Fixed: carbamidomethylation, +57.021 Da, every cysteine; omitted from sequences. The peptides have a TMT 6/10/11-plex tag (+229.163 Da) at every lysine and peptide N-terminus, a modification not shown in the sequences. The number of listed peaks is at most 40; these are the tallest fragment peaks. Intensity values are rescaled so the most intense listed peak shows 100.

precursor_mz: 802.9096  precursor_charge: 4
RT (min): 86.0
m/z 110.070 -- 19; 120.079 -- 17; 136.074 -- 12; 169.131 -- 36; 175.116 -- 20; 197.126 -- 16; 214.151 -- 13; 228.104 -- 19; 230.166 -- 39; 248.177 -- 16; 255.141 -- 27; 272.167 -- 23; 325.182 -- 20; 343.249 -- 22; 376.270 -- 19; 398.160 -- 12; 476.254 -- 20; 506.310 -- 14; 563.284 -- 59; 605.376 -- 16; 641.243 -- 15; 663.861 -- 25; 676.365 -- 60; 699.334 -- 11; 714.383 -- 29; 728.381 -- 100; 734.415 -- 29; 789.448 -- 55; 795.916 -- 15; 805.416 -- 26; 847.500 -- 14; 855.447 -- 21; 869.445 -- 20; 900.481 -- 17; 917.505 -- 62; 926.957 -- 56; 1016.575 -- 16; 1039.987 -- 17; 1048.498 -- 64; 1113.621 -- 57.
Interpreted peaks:
Imm-H 110.070
Imm-F 120.079
Imm-Y 136.074
int. PV-CO 169.131
y1 175.116
int. PV 197.126
whole tag 230.166
y2-NH3 255.141
y2 272.167
int. PVQ 325.182
b1 343.249
int. PGQD 398.160
y4 476.254
b2 506.310
y5 563.284
b3 605.376
int. PGQDQD 641.243
b9++ 663.861
y6 676.365
b16+++ 699.334
b10++ 728.381
b4 734.415
y7 789.448
b12++ 805.416
b5 847.500
b13++ 869.445
y8-NH3 900.481
y8 917.505
b14++ 926.957
y9 1016.575
b16-NH3++ 1039.987
b16++ 1048.498
y10 1113.621
Candidate peptides:
* LYVELHRGEEPGQDQDPVQLLSGFPR (0.99)
Theoretical neutral mass: 3207.6516 Da
Source protein: UBX domain-containing protein 1 (Ubxn1, Q922Y1)
Location: 241-266
Stretches of unproven order: H6-E9, P11-G12, Q15-D16, G23-F24

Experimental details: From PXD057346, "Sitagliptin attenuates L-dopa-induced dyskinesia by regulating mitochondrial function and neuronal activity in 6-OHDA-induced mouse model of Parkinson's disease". Sample from Mus musculus. Sample conditions: run type: fraction series; material: striatum; mixed conditions: vehicle + L-dopa and sitagliptin + L-dopa; fraction: fraction 11. Proteolytic enzyme: trypsin. Instrument: Orbitrap Exploris 240 (fragmentation by HCD).